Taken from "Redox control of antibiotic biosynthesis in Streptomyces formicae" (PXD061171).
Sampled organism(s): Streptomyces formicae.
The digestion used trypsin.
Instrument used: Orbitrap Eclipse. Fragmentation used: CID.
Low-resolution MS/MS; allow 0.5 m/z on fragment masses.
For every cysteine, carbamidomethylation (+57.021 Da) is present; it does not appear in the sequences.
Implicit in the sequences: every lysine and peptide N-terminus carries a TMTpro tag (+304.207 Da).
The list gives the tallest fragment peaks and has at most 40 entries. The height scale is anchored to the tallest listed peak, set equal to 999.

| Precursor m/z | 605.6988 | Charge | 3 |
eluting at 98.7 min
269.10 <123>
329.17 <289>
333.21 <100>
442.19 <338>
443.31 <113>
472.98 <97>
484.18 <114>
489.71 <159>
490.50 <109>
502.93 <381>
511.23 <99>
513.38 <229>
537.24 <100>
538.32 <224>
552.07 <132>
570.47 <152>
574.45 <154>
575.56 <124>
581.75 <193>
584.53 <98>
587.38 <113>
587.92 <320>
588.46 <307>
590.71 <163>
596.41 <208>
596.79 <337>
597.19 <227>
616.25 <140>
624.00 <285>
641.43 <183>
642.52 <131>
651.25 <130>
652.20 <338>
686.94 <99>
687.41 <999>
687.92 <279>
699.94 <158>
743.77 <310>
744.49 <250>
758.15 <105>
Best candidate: LTWSVIAVGAALPGR
P(correct): 0.90
Mods: only the fixed ones | Elemental formula: C78[13C]7H140N20[15N]2O21 | Calculated monoisotopic mass: 1814.0739 Da | Precursor error: +0.4 ppm | Share of listed intensity explained: 41% | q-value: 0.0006
Explained peaks: 329.17 (y3+) | 442.19 (y4+) | 513.38 (y5+) | 584.53 (y6+) | 641.43 (y7+) | 538.32 (b7++) | 587.92 (b8++) | 652.20 (b10++) | 687.41 (b11++) | 743.77 (b12++) | 443.31 (y4+ isotope)